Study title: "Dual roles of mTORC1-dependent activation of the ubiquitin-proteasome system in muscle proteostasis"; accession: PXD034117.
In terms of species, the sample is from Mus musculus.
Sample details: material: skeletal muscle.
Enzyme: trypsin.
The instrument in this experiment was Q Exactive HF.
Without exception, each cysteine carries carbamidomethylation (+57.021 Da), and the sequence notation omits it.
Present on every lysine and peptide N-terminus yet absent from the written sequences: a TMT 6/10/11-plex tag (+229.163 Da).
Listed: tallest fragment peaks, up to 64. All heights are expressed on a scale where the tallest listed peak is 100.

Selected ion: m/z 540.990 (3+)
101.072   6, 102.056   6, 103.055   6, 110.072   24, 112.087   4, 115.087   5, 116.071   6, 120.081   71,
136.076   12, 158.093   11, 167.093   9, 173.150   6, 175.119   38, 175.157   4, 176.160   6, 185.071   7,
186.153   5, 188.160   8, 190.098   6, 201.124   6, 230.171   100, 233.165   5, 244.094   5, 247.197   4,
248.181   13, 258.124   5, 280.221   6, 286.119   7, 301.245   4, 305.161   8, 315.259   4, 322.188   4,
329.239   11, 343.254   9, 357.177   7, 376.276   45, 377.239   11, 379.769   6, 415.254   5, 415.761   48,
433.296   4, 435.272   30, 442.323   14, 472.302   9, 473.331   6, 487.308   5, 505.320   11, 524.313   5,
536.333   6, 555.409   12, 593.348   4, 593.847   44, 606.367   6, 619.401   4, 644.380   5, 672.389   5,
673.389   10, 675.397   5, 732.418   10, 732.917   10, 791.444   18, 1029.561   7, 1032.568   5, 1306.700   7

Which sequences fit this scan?
KQDLQDLFR (very high)

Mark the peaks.
y1 (175.119), y2 (322.188), y3 (435.272), y6 (791.444), b3^2 (415.761), b4^2 (472.302), b5^2 (536.333), b6^2 (593.847), y1-17 (158.093), y2-17 (305.161), int QDL (357.177), immonium Q (101.072), immonium R-17 (112.087), immonium F (120.081), intact tag (230.171)